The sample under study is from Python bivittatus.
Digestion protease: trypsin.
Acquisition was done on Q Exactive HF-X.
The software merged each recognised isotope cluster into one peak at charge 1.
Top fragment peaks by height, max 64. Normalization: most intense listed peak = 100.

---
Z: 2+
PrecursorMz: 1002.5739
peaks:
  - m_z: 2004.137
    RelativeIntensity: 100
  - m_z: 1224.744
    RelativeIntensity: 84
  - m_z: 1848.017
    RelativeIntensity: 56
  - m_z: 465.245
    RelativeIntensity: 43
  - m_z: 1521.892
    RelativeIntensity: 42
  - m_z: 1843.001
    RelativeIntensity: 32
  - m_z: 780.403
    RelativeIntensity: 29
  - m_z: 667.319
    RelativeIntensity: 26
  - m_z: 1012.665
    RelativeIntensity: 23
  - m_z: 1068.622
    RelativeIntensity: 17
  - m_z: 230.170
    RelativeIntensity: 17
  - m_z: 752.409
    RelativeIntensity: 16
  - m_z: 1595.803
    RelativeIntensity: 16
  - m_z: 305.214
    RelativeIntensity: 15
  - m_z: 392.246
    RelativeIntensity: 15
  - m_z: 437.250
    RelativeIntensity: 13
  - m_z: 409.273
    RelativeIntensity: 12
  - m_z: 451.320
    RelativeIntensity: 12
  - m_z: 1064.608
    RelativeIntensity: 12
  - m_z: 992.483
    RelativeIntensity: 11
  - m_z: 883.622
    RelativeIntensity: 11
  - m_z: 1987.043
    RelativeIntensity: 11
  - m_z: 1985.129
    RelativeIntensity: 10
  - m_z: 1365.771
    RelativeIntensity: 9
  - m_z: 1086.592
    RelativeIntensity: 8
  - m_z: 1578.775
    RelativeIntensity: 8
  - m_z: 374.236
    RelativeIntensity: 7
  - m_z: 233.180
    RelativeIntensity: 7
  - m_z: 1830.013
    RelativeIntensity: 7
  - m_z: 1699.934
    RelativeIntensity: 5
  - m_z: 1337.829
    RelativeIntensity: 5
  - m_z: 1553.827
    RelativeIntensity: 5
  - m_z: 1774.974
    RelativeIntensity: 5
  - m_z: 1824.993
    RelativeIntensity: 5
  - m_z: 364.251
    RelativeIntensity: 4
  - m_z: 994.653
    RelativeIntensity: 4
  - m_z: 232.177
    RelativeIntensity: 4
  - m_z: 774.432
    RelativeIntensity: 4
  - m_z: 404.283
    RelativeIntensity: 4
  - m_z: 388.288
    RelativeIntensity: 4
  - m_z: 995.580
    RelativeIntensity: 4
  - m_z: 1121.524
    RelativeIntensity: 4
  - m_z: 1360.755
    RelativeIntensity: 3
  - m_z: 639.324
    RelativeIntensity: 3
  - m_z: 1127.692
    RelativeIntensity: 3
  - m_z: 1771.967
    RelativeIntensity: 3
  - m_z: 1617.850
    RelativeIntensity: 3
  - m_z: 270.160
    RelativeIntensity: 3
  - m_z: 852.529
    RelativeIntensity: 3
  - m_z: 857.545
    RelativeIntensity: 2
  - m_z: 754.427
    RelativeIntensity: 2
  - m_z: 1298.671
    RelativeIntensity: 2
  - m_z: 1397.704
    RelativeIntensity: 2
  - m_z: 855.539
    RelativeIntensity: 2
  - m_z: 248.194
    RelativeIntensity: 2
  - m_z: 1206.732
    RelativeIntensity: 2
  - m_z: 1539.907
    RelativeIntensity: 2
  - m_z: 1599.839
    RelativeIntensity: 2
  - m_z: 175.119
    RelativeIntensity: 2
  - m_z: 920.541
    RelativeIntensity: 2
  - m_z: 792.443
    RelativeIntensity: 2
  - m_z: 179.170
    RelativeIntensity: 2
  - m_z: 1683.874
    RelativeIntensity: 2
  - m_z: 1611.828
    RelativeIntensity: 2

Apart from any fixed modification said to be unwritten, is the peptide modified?
The answer is yes: a TMTpro tag on the N-terminus, carbamidomethylation on C1, oxidation on W2, a TMTpro tag on K7 and a TMTpro tag on K8.

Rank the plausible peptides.
(tmtpro)-C(cam)W(ox)IPDEK(tmtpro)K(tmtpro)
Confidence: 0.90
Lower-ranked matches: n/a

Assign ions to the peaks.
precursor 2004.14; y5 1224.74; b1 465.25; y7-H2O 1521.89; b3 780.40; b2 667.32; y3 1012.67; a3 752.41; tag ion 305.21; a1 437.25; y1 451.32; b5 992.48; y2 883.62; y6 1337.83; b7 1553.83; y3-H2O 994.65; int(PDEK(tmtpro)) 774.43; b6 1121.52; a2 639.32; y4 1127.69; y5-H2O 1206.73; y7 1539.91